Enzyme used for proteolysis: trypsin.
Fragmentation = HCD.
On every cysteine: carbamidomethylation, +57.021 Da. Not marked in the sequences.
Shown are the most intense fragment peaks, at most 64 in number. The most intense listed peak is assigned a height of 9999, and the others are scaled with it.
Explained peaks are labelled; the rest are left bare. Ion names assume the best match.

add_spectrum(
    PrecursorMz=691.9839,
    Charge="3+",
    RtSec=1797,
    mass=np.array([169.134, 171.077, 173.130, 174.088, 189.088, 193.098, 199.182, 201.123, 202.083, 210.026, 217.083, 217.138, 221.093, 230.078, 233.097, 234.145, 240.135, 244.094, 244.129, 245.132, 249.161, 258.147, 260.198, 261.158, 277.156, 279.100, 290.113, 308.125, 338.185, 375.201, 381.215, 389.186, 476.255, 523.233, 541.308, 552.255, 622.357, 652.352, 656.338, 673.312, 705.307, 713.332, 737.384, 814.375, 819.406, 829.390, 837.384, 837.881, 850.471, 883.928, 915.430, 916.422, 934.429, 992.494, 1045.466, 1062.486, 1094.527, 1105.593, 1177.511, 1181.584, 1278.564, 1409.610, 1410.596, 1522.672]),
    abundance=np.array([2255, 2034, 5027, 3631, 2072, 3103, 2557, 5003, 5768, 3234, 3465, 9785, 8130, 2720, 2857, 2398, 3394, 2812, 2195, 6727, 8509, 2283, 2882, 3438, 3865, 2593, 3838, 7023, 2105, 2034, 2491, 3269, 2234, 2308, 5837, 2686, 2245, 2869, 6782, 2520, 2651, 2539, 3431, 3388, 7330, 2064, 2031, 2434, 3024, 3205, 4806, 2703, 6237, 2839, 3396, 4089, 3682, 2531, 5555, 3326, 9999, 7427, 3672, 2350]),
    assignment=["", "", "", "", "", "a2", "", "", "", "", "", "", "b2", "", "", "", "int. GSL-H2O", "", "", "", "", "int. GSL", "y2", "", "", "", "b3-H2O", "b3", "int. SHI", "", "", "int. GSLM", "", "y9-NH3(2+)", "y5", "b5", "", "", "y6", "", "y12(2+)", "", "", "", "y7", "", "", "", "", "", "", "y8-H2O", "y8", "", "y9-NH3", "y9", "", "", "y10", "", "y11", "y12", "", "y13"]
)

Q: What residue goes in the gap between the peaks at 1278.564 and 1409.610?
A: The peaks are 131.046 apart, matching methionine (M) with residue mass 131.040.

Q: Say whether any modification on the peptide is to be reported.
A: No modification to report.

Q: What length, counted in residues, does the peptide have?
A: Length: 18 residues.

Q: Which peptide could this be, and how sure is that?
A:
1. YGSLMIMTDQDYDGSHIK: 0.99
Probable co-eluting peptide: NSSDEIDQIFSK [z=2] - b2 202.083, y2 234.145, y3 381.215, y5 622.357, y6 737.384, y7 850.471